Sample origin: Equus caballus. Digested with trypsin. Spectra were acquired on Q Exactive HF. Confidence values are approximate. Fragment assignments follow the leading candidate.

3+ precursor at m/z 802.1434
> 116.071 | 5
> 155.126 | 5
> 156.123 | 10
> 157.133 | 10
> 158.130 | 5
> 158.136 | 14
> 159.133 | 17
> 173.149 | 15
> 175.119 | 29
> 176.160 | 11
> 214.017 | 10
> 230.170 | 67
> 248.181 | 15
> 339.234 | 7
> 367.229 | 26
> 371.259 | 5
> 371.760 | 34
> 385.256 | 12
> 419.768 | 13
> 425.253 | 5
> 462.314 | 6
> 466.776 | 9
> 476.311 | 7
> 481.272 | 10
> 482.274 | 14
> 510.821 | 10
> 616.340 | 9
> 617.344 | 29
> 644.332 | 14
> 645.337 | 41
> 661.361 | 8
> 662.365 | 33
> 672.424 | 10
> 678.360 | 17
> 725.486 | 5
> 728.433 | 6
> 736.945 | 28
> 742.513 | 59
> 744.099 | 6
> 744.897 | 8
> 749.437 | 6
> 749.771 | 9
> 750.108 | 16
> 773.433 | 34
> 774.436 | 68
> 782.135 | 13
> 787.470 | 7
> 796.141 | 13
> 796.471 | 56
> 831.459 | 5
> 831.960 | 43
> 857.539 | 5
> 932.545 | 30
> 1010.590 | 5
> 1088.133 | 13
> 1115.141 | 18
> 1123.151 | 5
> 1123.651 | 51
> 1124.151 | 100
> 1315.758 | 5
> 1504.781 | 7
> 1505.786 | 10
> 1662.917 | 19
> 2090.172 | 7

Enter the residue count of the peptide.
The peptide is 12 residues long.

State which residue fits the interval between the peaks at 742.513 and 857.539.
The gap equals 115.026 and corresponds to aspartate (D), which has a residue mass of 115.027.

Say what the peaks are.
230.170 whole tag, 742.513 y4, 796.471 prec-NH3+++, 831.960 b8++, 371.760 y4++, 932.545 b4, 175.119 y1, 736.945 y8++, 1662.917 b8, 796.141 prec-H2O+++, 385.256 y3, 672.424 y7++, 466.776 b4++, 728.433 y8-NH3++, 857.539 y5, 725.486 y4-NH3, 1010.590 b9++

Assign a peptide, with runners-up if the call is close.
(tmt)-TK(tmt)EDEK(tmt)EDK(tmt)PIR, probability 99%

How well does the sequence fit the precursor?
Taking 802.1454 as the calculated m/z, the error equals -2.5 ppm.